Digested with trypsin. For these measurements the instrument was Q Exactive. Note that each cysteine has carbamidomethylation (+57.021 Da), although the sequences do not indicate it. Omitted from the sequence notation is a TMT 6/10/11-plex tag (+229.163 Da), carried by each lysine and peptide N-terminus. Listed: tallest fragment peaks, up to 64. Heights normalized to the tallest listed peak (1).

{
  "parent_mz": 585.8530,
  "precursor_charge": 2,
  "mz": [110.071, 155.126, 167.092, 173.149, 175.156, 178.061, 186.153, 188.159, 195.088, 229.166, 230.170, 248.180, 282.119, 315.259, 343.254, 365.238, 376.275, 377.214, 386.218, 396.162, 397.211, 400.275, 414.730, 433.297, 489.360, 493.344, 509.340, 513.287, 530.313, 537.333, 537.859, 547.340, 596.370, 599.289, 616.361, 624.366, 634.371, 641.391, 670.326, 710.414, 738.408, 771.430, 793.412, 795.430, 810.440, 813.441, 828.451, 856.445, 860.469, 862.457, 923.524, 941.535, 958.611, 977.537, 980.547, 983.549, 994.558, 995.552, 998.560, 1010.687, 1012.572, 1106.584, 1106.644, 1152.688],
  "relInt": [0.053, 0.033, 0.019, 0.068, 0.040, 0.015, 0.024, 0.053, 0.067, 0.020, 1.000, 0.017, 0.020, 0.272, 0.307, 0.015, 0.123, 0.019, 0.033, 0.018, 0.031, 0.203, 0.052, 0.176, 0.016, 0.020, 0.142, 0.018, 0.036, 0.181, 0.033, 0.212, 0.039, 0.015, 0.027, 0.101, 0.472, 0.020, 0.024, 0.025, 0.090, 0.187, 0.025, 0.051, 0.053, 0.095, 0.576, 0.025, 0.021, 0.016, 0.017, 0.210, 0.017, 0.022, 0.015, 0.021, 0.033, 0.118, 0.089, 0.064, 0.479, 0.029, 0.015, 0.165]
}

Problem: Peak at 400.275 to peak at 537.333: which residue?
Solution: For a gap of 137.058, the match is histidine (H), with residue mass 137.059.

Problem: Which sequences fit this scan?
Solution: IGHSNGK
Confidence: very high, 99%
Alternatives: -

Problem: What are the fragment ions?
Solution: 230.170 = cleaved tag; 828.451 = y6; 634.371 = y4; 343.254 = b1; 315.259 = a1; 547.340 = y3; 400.275 = b2; 771.430 = y5; 537.333 = b3; 433.297 = y2; 509.340 = a3; 376.275 = y1; 624.366 = b4; 738.408 = b5; 195.088 = int(GH); 810.440 = y6-H2O; 110.071 = imm H; 414.730 = y6 2+; 795.430 = b6; 596.370 = a4; 530.313 = y3-NH3; 386.218 = y5 2+; 616.361 = y4-H2O; 710.414 = a5; 282.119 = int(GHS); 167.092 = int(GH-CO); 377.214 = y5-H2O 2+; 396.162 = int(GHSN)

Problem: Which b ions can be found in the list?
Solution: b1, b2, b3, b4, b5 and b6.